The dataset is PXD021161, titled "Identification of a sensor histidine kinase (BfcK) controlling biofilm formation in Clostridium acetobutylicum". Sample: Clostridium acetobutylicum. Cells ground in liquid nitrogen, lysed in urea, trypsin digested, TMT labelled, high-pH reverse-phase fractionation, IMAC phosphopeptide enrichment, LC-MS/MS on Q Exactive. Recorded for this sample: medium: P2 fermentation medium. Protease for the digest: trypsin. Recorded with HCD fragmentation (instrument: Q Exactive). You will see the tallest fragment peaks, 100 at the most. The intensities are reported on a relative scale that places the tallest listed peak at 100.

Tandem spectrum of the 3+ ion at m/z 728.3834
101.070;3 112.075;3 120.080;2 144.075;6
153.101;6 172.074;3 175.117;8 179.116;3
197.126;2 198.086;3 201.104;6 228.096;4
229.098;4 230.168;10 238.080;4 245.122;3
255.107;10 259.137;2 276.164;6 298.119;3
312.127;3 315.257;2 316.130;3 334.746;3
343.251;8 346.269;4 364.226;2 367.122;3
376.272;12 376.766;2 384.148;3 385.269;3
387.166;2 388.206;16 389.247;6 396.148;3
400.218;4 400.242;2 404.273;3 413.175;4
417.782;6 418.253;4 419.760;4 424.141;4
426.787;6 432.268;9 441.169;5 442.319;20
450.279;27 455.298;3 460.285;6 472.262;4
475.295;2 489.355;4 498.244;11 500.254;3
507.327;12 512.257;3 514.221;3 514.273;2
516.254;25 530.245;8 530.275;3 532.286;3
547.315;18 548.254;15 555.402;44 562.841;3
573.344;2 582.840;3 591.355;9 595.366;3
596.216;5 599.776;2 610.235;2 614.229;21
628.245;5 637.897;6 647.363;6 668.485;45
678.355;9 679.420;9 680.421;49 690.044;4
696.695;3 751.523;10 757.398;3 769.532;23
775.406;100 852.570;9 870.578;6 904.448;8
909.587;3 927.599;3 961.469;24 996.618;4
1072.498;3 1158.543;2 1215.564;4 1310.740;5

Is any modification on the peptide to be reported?
Yep: a TMT 6/10/11-plex tag on the N-terminus and phosphorylation on S8.

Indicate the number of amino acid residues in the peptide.
The peptide has 18 residues.

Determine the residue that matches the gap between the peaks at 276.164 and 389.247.
A difference of 113.083 is observed; it matches leucine or isoleucine (L/I), residue mass 113.084.

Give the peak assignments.
y1 175.117 | y2 276.164 | y3 389.247 | y4 460.285 | y5 547.315 | y6 678.355 | y7 775.406 | y7^2+ 388.206 | y8 904.448 | y9 961.469 | b1 343.251 | b2 442.319 | b3 555.402 | b4 668.485 | b5 769.532 | b6 870.578 | b7 927.599 | y2-NH3 259.137 | y7-H2O 757.398 | y10-NH3 1072.498 | y11-H3PO4 1158.543 | y12-H3PO4 1215.564 | b5-H2O 751.523 | b6-H2O 852.570 | b7-H2O 909.587 | b8-H3PO4 996.618 | b11-H3PO4 1310.740 | a1 315.257 | internal PM-CO 201.104 | internal PM 229.098 | internal PMS-H2O 298.119 | internal PMS 316.130 | internal PMSA 387.166 | imm(Q) 101.070 | whole tag 230.168

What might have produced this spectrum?
[+229.1629]-IVIITTGS[+79.9663]QGEPMSALTR
P(correct): 95%